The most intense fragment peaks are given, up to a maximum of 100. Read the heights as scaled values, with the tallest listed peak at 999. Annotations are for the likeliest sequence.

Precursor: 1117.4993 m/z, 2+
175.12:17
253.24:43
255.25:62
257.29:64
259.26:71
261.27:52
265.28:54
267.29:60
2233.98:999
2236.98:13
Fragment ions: y1 175.12, precursor 2233.98
Likeliest peptide: (tmtpro)-C(cam)VSC(cam)EC(cam)DLGGSSSGAEVR - possible
Precursor neutral mass: 2232.984 Da

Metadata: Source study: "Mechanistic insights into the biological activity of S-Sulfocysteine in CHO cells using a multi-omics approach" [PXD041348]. The sample was taken from Cricetulus griseus. Sample details: run type: fraction series; strain: CHO-K1 GS; material: cells; extract: tryptic peptides, high pH reversed-phase fraction; fraction: fraction 1. Cleavage enzyme: trypsin. The instrument in this experiment was timsTOF Pro.